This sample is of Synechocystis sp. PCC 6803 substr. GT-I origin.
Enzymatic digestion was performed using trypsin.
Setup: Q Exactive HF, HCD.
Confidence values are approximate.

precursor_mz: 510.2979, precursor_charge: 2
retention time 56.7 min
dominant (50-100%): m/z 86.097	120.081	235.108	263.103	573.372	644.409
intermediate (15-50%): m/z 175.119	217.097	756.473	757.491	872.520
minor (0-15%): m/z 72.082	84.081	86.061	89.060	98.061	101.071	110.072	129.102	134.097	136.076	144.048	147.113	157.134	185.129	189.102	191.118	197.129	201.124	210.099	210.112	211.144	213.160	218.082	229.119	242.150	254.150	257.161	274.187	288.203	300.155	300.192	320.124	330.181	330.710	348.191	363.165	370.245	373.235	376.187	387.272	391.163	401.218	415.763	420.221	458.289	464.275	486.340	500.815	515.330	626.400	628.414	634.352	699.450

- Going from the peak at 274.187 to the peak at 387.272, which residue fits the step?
  The residue matching the gap of 113.085 is leucine or isoleucine (L/I), residue mass 113.084.

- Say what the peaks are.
  y(1) +R 175.119, y(2) +V 274.187, y(3) +L 387.272, y(4) +V 486.340, y(5) +S 573.372, y(6) +A 644.409, y(7) +L 757.491, y(8) +D 872.520, b(2) +FD 263.103, b(3) +L 376.187, y(2)-NH3 257.161, y(3)-NH3 370.245, y(6)-H2O 626.400, a(2) 235.108, a(3) 348.191, internal LA-CO 157.134, internal LA 185.129, internal DL-CO 201.124, internal VL 213.160, internal DL 229.119, internal DLA 300.155, internal SVL 300.192, Imm-V 72.082, Imm-L/I 86.097, Imm-F 120.081

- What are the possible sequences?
  FDLASVLVR (99%)

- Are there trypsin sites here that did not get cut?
  No, none.

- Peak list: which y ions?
  y1, y2, y3, y4, y5, y6, y7 and y8.